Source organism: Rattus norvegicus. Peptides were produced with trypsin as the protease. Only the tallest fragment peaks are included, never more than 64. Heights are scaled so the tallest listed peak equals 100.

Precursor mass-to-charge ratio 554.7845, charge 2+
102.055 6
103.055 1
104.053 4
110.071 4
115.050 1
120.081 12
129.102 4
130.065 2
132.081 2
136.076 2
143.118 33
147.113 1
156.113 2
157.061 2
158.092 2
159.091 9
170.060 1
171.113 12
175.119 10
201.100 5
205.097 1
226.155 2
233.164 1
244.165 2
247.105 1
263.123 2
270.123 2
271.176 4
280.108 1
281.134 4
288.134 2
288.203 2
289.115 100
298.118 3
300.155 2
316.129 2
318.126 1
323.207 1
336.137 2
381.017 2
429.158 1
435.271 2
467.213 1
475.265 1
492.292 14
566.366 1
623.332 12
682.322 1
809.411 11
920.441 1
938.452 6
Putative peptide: GLEWMGFIR (prob. 99%)
Modifications: none; Bond coverage: 7 of 8; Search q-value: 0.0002; Protein match: Ig-like domain-containing protein (A0ABK0LDU0); Organism: Rattus norvegicus; Measured neutral mass: 1107.554 Da
Explained peaks:
ion	m/z
imm(E)	102.055
imm(M)	104.053
imm(F)	120.081
a2	143.118
y1-NH3	158.092
imm(W)	159.091
b2	171.113
y1	175.119
int. GF	205.097
y2-NH3	271.176
int. EW-CO	288.134
y2	288.203
int. EW-H2O	298.118
b3	300.155
int. EW	316.129
int. WM	318.126
int. MGF	336.137
y3	435.271
y4-NH3	475.265
y4	492.292
y5	623.332
y6	809.411
y7-H2O	920.441
y7	938.452